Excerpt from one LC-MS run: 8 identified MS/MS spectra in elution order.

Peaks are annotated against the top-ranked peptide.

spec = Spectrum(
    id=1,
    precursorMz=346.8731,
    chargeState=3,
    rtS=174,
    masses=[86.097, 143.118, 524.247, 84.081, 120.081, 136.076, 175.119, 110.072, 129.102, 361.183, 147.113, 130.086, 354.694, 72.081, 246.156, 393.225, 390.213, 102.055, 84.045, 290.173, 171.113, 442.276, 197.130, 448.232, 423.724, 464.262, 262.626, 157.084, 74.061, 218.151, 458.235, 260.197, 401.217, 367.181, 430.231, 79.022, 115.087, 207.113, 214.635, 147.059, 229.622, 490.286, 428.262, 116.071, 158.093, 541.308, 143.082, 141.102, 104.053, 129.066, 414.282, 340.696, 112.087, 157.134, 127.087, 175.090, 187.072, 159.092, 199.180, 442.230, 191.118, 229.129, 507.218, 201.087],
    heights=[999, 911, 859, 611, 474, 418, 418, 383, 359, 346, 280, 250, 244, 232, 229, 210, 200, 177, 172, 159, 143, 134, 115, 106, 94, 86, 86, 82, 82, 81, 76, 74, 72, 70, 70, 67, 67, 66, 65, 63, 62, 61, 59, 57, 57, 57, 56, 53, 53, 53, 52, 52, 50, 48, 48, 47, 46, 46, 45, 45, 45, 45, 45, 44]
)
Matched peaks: y1^2 at 74.06, immonium E-H2O at 84.05, immonium K-NH3 at 84.08, immonium L/I at 86.10, immonium E at 102.06, immonium H at 110.07, immonium R-NH3 at 112.09, b2-NH3^2 at 127.09, y1-H2O at 129.10, y1-NH3 at 130.09, y1 at 147.11, y2 at 260.20, b5^2 at 290.17, b6^2 at 354.69, b7^2 at 390.21, a4 at 414.28, b4 at 442.28
Top candidate: RITAHEALK - very strong, 99%
Share of listed intensity explained: 39%
Species: Homo sapiens
Neutral mass: 1037.597 Da
Order taken from the database: R1-A4

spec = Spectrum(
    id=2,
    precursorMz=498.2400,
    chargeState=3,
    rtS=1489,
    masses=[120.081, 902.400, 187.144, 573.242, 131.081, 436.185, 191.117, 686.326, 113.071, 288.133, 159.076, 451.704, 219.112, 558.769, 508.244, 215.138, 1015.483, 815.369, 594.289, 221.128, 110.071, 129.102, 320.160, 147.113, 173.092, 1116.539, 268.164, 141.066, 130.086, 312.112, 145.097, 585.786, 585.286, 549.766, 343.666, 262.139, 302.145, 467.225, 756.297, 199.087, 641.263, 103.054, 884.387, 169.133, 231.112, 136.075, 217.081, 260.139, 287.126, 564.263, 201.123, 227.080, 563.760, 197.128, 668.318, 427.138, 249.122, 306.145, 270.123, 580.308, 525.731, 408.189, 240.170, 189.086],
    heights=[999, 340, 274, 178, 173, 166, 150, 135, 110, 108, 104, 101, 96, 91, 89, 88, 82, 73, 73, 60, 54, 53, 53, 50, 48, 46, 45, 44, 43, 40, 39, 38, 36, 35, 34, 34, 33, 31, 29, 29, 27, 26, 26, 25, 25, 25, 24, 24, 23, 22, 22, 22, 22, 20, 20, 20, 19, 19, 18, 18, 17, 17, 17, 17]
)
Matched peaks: immonium H at 110.07, immonium F at 120.08, y1-H2O at 129.10, y1-NH3 at 130.09, a2 at 131.08, b2-H2O at 141.07, int(AT-CO) at 145.10, y1 at 147.11, b2 at 159.08, int(AT) at 173.09, int(TL-CO) at 187.14, int(SE-CO) at 189.09, int(FA-CO) at 191.12, int(TL-H2O) at 197.13, int(LS) at 201.12, int(TL) at 215.14, int(SE) at 217.08, int(FA) at 219.11, int(TF-CO) at 221.13, int(TF-H2O) at 231.11, int(TF) at 249.12, y2 at 262.14, y4^2 at 287.13, b3-H2O at 288.13, b3 at 306.15, int(HC[Propionamide]) at 312.11, int(TFA) at 320.16, y5^2 at 343.67, y6^2 at 408.19, int(HC[Propionamide]D) at 427.14, y3 at 436.19, y7^2 at 451.70, int(SELH) at 467.23, y8^2 at 508.24, y9-H2O^2 at 549.77, y9^2 at 558.77, y4 at 573.24, y10-H2O^2 at 585.29, y10-H2O^2 isotope at 585.79, y10^2 at 594.29, y5-H2O at 668.32, y5 at 686.33, y6 at 815.37, y7-H2O at 884.39, y7 at 902.40, y8 at 1015.48, y9 at 1116.54
Top candidate: GTFATLSELHC[Propionamide]DK - very strong, 99%
Share of listed intensity explained: 89%
Species: Homo sapiens
Neutral mass: 1491.698 Da
Order taken from the database: G1-T2

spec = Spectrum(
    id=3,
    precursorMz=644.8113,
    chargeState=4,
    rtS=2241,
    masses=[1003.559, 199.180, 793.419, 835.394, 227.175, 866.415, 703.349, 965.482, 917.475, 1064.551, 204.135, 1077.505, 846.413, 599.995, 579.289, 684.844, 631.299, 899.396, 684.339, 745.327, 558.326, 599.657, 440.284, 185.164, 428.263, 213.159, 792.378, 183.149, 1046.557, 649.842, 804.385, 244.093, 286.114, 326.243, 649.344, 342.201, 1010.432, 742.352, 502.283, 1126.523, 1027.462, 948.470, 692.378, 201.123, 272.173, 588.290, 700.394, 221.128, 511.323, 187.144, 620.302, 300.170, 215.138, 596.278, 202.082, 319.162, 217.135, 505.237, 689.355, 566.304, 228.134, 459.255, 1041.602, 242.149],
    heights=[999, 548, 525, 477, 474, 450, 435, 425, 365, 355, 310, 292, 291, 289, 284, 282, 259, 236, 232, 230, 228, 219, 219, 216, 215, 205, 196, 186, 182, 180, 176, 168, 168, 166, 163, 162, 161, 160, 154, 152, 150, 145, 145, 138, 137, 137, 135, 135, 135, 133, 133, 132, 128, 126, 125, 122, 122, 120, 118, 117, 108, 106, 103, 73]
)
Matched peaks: y2 at 204.14, b4-H2O^2 at 221.13, int(GAL) at 242.15, int(DGA) at 244.09, y3 at 319.16, b4 at 459.26, y4 at 505.24, b5 at 558.33, b10-H2O^2 at 596.28, y10^2 at 620.30, y12^2 at 684.34, y12^2 isotope at 684.84, y6-NH3 at 745.33, y14^2 at 792.38, b7 at 846.41, y7 at 899.40, y8-NH3 at 1010.43, y8 at 1027.46, b9-NH3 at 1077.51, y9 at 1126.52
Top candidate: KTQTVC[Propionamide]NFTDGALVQHQEWDGK - very strong, 99%
Share of listed intensity explained: 26%
Species: Homo sapiens
Neutral mass: 2575.216 Da
Order taken from the database: K1-T4, C6-N7, T9-D10, G11-A12, H16-E18, G21-K22

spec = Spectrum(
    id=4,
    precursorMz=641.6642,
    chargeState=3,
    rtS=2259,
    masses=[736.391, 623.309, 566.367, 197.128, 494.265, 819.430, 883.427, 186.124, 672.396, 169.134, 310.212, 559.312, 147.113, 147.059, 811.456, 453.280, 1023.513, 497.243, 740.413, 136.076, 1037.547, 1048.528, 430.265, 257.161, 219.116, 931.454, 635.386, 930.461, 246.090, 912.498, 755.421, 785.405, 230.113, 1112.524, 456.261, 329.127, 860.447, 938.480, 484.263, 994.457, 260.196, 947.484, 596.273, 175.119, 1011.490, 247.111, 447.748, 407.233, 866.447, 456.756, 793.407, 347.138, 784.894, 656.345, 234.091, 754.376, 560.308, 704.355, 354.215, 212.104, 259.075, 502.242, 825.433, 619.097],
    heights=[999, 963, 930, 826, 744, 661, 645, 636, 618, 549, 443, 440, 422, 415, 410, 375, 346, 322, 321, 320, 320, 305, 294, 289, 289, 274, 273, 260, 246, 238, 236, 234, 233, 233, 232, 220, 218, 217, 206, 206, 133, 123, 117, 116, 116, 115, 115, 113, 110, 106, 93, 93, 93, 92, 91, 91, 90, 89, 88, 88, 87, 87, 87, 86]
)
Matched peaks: y1 at 147.11, int(PV-CO) at 169.13, int(GK) at 186.12, int(PV) at 197.13, int(TQ-H2O) at 212.10, int(TQ) at 230.11, int(C[Propionamide]A) at 246.09, b3 at 257.16, y2 at 260.20, int(PVI) at 310.21, int(C[Propionamide]AT-H2O) at 329.13, int(C[Propionamide]AT) at 347.14, b4 at 354.22, y3 at 407.23, y4-CH4SO at 430.27, b9-H2O^2 at 447.75, b5 at 453.28, b9^2 at 456.76, int(PVIC[Propionamide]) at 484.26, y4 at 494.27, y8-H2O^2 at 497.24, y5-CH4SO at 559.31, b6 at 566.37, y5 at 623.31, int(PVIC[Propionamide]AT) at 656.35, y6-CH4SO at 672.40, y6 at 736.39, b7 at 740.41, b8 at 811.46, y7-CH4SO at 819.43, y7 at 883.43, b9 at 912.50, y8-CH4SO at 947.48, y8-NH3 at 994.46, y8 at 1011.49, y9-CH4SO at 1048.53, y9 at 1112.52
Top candidate: AGKPVIC[Propionamide]ATQM[Oxidation]LESM[Oxidation]IK - very strong, 99%
Share of listed intensity explained: 74%
Species: Homo sapiens
Neutral mass: 1921.971 Da
Order taken from the database: A1-K3

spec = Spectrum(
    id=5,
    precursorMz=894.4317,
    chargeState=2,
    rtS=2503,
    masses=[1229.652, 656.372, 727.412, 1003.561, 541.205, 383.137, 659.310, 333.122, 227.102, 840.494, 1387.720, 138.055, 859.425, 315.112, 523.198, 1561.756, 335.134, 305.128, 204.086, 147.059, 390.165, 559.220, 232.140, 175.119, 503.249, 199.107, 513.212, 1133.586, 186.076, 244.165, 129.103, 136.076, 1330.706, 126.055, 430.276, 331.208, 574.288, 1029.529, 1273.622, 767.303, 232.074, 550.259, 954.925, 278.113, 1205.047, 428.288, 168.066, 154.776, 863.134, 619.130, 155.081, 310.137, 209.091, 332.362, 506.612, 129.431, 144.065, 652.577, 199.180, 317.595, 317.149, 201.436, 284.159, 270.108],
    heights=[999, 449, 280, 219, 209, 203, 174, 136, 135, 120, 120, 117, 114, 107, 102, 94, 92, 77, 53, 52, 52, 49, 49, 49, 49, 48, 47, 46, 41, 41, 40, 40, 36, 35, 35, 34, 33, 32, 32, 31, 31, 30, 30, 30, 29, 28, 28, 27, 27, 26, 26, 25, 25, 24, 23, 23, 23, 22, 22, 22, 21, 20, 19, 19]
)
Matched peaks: immonium Y at 136.08, y1 at 175.12, a2 at 199.11, b2-H2O at 209.09, b2 at 227.10, int(C[Propionamide]G) at 232.07, y2 at 232.14, int(C[Propionamide]GT-H2O) at 315.11, y3 at 331.21, int(C[Propionamide]GT) at 333.12, b3-H2O at 383.14, int(PEY) at 390.17, y4 at 430.28, int(PEYL) at 503.25, b5-H2O at 541.21, b5 at 559.22, int(PEYLA) at 574.29, y6 at 656.37, y7 at 727.41, b7-H2O at 767.30, y8 at 840.49, y9 at 1003.56, y11 at 1229.65, y12 at 1330.71, y13 at 1387.72, y14 at 1561.76
Top candidate: EPC[Propionamide]GTPEYLAPEVVGR - very strong, 99%
Share of listed intensity explained: 69%
Species: Homo sapiens
Neutral mass: 1786.849 Da
Order taken from the database: E1-P2, P6-E7, P11-E12

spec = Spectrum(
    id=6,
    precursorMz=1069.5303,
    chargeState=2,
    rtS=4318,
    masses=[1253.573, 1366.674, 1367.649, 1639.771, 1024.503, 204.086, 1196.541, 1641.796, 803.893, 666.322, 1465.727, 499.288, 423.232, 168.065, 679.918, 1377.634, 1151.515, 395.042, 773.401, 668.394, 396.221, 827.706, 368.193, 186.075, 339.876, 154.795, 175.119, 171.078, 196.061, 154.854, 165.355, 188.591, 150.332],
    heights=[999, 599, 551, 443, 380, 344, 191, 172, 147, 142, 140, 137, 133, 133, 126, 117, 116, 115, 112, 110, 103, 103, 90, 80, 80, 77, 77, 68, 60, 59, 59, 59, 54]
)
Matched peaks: y1 at 175.12, b4-H2O at 368.19, y3 at 423.23, b5 at 499.29, y6 at 666.32, y10 at 1024.50, y12 at 1196.54, y13 at 1253.57, y14 at 1366.67, y15 at 1465.73, y16 at 1639.77
Top candidate: GITNLC[Propionamide]VIGGDGSLTGADTFR - strong, 90%
Share of listed intensity explained: 54%
Species: Homo sapiens
Neutral mass: 2137.046 Da
Order taken from the database: G1-L5, G10-D11, G12-T15, G16-D18, T19-F20

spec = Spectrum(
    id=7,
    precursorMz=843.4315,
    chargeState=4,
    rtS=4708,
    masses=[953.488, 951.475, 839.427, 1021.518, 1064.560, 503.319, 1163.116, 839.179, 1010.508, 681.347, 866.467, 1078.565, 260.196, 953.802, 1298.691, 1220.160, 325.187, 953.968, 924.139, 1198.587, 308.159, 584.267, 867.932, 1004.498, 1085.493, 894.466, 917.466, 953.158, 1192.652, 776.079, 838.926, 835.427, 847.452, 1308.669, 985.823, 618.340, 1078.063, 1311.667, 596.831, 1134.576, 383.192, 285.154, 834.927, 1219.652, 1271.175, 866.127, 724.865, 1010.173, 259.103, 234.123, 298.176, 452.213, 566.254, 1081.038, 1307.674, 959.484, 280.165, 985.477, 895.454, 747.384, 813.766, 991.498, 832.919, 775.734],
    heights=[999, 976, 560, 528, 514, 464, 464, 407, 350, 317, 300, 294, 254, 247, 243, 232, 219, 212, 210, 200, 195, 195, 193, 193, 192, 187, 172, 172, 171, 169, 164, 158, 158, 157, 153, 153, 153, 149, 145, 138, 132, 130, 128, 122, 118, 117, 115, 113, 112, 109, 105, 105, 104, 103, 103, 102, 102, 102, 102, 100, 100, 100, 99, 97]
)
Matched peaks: int(GNS) at 259.10, y2 at 260.20, int(IGN) at 285.15, b3-H2O at 325.19, b4-NH3 at 383.19, y5 at 503.32, b6-NH3 at 584.27, y11^2 at 596.83, y6 at 618.34, y19^3 at 681.35, b14-H2O^2 at 724.87, y7 at 747.38, y22^3 at 775.73, parent-H2O^4 at 838.93, parent-NH3^4 at 839.18, parent-NH3^4 isotope at 839.43, y25^3 at 866.13, y25^3 isotope at 866.47, y16^2 at 867.93, y8 at 894.47, y17^2 at 917.47, y26^3 at 924.14, y9 at 951.48, y27^3 at 953.16, b19-H2O^2 at 959.48, y29^3 at 1010.17, y29^3 isotope at 1010.51, y19^2 at 1021.52, y10 at 1064.56, y20^2 at 1078.06, y20^2 isotope at 1078.57, b21-H2O^2 at 1081.04, b11-H2O at 1085.49, y22^2 at 1163.12, y11 at 1192.65, b12-H2O at 1198.59, y23^2 at 1219.65, y23^2 isotope at 1220.16, y25^2 at 1298.69, y12 at 1307.67, y12 isotope at 1308.67, b13-H2O at 1311.67
Top candidate: QTIGNSC[Propionamide]GTIGLIHAVANNQDKLGFEDGSVLK - very strong, 99%
Share of listed intensity explained: 72%
Species: Homo sapiens
Neutral mass: 3369.697 Da
Order taken from the database: Q1-I3, G4-N5, G8-T9, G11-L12, H14-A15, A17-Q20, G28-V30, L31-K32

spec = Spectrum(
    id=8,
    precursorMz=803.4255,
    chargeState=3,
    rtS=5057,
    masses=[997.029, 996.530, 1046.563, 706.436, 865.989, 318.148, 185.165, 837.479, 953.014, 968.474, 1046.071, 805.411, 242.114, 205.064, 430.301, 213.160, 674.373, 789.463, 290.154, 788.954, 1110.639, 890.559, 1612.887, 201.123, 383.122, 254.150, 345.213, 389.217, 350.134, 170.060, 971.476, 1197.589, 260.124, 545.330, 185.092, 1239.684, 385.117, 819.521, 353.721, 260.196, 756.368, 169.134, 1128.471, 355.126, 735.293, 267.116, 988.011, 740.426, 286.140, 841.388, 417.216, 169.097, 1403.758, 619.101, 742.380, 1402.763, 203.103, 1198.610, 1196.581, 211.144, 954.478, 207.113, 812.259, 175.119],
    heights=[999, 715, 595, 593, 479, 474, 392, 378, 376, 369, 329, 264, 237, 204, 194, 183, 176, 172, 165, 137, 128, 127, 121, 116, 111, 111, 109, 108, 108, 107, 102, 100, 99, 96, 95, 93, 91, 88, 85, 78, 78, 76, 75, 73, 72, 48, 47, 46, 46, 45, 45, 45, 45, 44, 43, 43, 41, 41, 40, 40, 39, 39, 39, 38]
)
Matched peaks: y1 at 175.12, b2 at 205.06, b3-CH4SO at 254.15, a3 at 290.15, b3 at 318.15, b4 at 417.22, y13^2 at 740.43, y14^2 at 788.95, y14^2 isotope at 789.46, y15^2 at 837.48, y16^2 at 865.99, y17^2 at 953.01, y18-NH3^2 at 988.01, y18^2 at 996.53, y18^2 isotope at 997.03, y19^2 at 1046.07, y19^2 isotope at 1046.56
Top candidate: M[Oxidation]GLVSC[Propionamide]GPPPELPLAQVFGRPR - strong, 90%
Share of listed intensity explained: 50%
Species: Homo sapiens
Neutral mass: 2407.255 Da
Order taken from the database: M1-G2, P10-P21

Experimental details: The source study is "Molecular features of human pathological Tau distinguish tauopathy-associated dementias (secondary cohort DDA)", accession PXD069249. Sampled organism(s): Homo sapiens. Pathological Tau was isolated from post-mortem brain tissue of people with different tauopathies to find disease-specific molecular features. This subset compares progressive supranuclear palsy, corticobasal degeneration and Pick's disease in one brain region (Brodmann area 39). Conditions of this sample: material: brain tissue, Brodmann area 39; extract: sarkosyl-insoluble fraction; clinical group: progressive supranuclear palsy. For digestion, trypsin was used. Instrument: Q Exactive HF; fragmentation: HCD.